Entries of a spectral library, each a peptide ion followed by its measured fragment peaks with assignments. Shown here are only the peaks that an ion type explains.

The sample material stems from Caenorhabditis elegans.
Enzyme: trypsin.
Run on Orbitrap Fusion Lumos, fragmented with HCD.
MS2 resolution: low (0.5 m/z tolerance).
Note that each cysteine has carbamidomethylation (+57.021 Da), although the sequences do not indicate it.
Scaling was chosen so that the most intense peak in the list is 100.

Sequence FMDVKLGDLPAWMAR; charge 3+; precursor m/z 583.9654
731.36 / 100% y6
366.21 / 84% a3
563.39 / 62% y4
251.16 / 58% a2
634.31 / 50% y5
736.55 / 34% y13 2+
1016.52 / 30% y9
629.55 / 28% y11 2+
1019.48 / 24% b9
1129.52 / 24% y10
732.43 / 23% y6 isotope
635.33 / 22% y5 isotope
802.15 / 22% y14 2+
906.42 / 22% b8
377.13 / 21% y3
564.33 / 18% y4 isotope
844.58 / 18% y7
394.20 / 16% b3
279.20 / 15% b2
1017.53 / 14% y9 isotope
465.21 / 10% a4
578.01 / 9% prec-H2O 3+
546.23 / 8% y4-NH3
734.46 / 8% b6
493.13 / 7% b4
228.11 / 7% y2-H2O
713.43 / 7% y6-H2O
907.49 / 6% b8 isotope
396.27 / 6% b7 2+
ID confidence: high, 99%

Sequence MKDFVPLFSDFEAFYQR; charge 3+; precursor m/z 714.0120
684.40 / 100% y5
813.53 / 87% y6
613.34 / 66% y4
1162.39 / 47% y9
466.26 / 45% y3
621.27 / 44% b5
831.47 / 35% b7
960.44 / 35% y7
760.42 / 31% y12 2+
1075.57 / 28% y8
1309.73 / 28% y10 or b11-H2O
303.18 / 18% y2
1180.44 / 18% b10
1163.33 / 16% y9 isotope
685.46 / 14% y5 isotope
978.67 / 14% b8
593.34 / 13% a5
718.39 / 12% b6
667.25 / 11% y5-NH3
590.88 / 11% b10 2+
358.25 / 11% b3-NH3
467.35 / 11% y3 isotope
614.52 / 10% y4 isotope
1181.38 / 10% b10 isotope
359.93 / 9% b6 2+
ID confidence: high, 99%

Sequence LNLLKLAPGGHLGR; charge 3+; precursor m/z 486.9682
347.36 / 100% y7 2+
693.40 / 89% y7
228.23 / 58% b2
341.29 / 45% b3
673.43 / 44% y13 2+
877.53 / 38% y9
503.34 / 38% y10 2+
764.37 / 34% y8
560.07 / 28% y11 2+
449.54 / 26% y13 3+
596.35 / 25% y6
382.64 / 20% y8 2+
539.52 / 20% y5
694.40 / 18% y7 isotope
411.46 / 14% y12 3+
345.24 / 14% y3
616.40 / 14% y12 2+
766.49 / 11% b7
270.30 / 11% y5 2+
313.29 / 10% a3
211.06 / 9% b2-NH3
232.14 / 9% y2
878.50 / 9% y9 isotope
765.46 / 9% y8 isotope
454.34 / 9% b4
439.38 / 9% y9 2+
582.43 / 9% b5
605.41 / 6% b12-H2O 2+
597.32 / 6% y6 isotope
ID confidence: high, 99%

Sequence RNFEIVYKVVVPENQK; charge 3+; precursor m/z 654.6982
615.44 / 100% y5
714.46 / 63% y6
759.56 / 60% b6
660.44 / 57% b5
652.27 / 54% y11 2+
575.35 / 50% b9 2+
787.64 / 34% b13 2+
616.36 / 34% y5 isotope
813.42 / 32% y7
642.39 / 26% b5-H2O
ID confidence: high, 98%